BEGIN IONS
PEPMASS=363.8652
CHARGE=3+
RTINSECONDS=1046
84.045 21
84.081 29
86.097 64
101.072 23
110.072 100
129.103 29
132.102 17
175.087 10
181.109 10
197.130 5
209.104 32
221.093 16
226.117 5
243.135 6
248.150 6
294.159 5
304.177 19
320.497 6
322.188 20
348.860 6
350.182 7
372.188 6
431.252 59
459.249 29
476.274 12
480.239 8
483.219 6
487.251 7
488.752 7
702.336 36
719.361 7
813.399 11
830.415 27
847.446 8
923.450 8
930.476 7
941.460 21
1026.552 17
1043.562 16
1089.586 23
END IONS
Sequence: HALHQDKQL 99%
Theoretical neutral mass: 1088.5727 Da
Precursor error: +1.0 ppm
Intensity explained: 71%
From protein: Mitofusin-2 (MFN2, O95140)
Protein positions: 165-173
Residues whose order the peaks leave open: H1-A2, K7-Q8
Assignments: 132.102 y1 | 209.104 b2 | 322.188 b3 | 459.249 b4 | 294.159 b5^2 | 702.336 b6 | 243.135 y2-17 | 304.177 b3-18 | 813.399 b7-17 | 941.460 b8-17 | 181.109 a2 | 431.252 a4 | 1089.586 precursor | 372.188 int(QDK) | 84.045 immonium Q-17 | 84.081 immonium K-17 | 86.097 immonium L/I | 101.072 immonium Q | 110.072 immonium H

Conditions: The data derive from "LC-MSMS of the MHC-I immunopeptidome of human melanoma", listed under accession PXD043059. Species sampled: Homo sapiens. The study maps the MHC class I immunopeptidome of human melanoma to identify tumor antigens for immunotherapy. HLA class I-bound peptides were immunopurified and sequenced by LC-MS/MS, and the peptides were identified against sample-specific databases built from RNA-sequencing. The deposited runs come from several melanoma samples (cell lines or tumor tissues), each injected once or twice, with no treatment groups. The sample: extract: MHC class I immunoprecipitated peptides. Take into account that no protease digestion was applied to these peptides. MS used: orbitrap.